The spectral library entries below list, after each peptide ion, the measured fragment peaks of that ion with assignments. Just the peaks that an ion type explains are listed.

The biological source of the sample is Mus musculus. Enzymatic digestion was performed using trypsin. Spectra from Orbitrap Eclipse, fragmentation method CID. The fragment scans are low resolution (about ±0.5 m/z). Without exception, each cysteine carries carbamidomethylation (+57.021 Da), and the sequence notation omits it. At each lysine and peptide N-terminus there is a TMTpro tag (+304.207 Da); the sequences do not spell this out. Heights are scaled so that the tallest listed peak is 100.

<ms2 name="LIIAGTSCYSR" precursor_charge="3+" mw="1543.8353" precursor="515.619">
<data>
<peak mz="830.27" intensity="6" annotation="y7"/>
<peak mz="715.52" intensity="10" annotation="b4"/>
<peak mz="672.27" intensity="9" annotation="y5"/>
<peak mz="531.30" intensity="19" annotation="b2"/>
<peak mz="509.63" intensity="100" annotation="p-H2O^3"/>
<peak mz="480.97" intensity="9" annotation="b7^2"/>
<peak mz="471.94" intensity="15" annotation="b7-H2O^2"/>
<peak mz="451.25" intensity="21" annotation="y8^2"/>
<peak mz="437.25" intensity="12" annotation="b6^2"/>
<peak mz="387.05" intensity="11" annotation="b5^2 or y6^2"/>
</data>
</ms2>
Conf.: secure

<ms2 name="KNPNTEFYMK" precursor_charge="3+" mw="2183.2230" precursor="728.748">
<data>
<peak mz="1334.64" intensity="12" annotation="y8+i"/>
<peak mz="1333.75" intensity="27" annotation="y8"/>
<peak mz="1022.54" intensity="14" annotation="y5+i"/>
<peak mz="1021.69" intensity="18" annotation="y5"/>
<peak mz="892.47" intensity="41" annotation="y4"/>
<peak mz="852.44" intensity="14" annotation="b2+i"/>
<peak mz="851.35" intensity="27" annotation="b2"/>
<peak mz="802.36" intensity="42" annotation="b8^2"/>
<peak mz="745.40" intensity="44" annotation="y3"/>
<peak mz="720.62" intensity="27" annotation="b7^2"/>
<peak mz="647.00" intensity="100" annotation="b6^2"/>
<peak mz="582.24" intensity="48" annotation="y2"/>
<peak mz="451.27" intensity="47" annotation="y1"/>
<peak mz="426.51" intensity="58" annotation="b2^2"/>
</data>
</ms2>
Conf.: secure

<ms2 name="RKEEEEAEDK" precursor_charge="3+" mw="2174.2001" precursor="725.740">
<data>
<peak mz="1725.98" intensity="9" annotation="b9+i"/>
<peak mz="1724.92" intensity="7" annotation="b9"/>
<peak mz="1153.53" intensity="8" annotation="y7"/>
<peak mz="1022.53" intensity="14" annotation="b3"/>
<peak mz="895.39" intensity="14" annotation="y5"/>
<peak mz="862.87" intensity="100" annotation="b9^2"/>
<peak mz="805.39" intensity="21" annotation="b8^2"/>
<peak mz="766.43" intensity="26" annotation="y4"/>
<peak mz="705.75" intensity="82" annotation="b6^2"/>
<peak mz="641.10" intensity="38" annotation="b5^2"/>
<peak mz="576.41" intensity="23" annotation="b4^2"/>
<peak mz="566.33" intensity="20" annotation="y2"/>
<peak mz="512.07" intensity="26" annotation="b3^2"/>
<peak mz="452.28" intensity="11" annotation="y1+i"/>
<peak mz="451.29" intensity="76" annotation="y1"/>
</data>
</ms2>
Conf.: secure

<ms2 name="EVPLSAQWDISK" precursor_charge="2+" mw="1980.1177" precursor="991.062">
<data>
<peak mz="1547.84" intensity="29" annotation="y11"/>
<peak mz="1530.87" intensity="20" annotation="b11 or y11-NH3"/>
<peak mz="1513.85" intensity="15" annotation="b11-NH3"/>
<peak mz="1449.78" intensity="24" annotation="y10+i"/>
<peak mz="1448.89" intensity="100" annotation="y10"/>
<peak mz="1330.69" intensity="24" annotation="b9"/>
<peak mz="1238.71" intensity="17" annotation="y8"/>
<peak mz="1151.51" intensity="20" annotation="y7"/>
<peak mz="1080.63" intensity="17" annotation="y6"/>
<peak mz="982.10" intensity="24" annotation="p-H2O^2"/>
<peak mz="952.50" intensity="19" annotation="y5"/>
<peak mz="651.32" intensity="16" annotation="y3"/>
<peak mz="533.28" intensity="31" annotation="b2"/>
<peak mz="451.46" intensity="40" annotation="y1"/>
<peak mz="434.28" intensity="25" annotation="b1"/>
</data>
</ms2>
Conf.: secure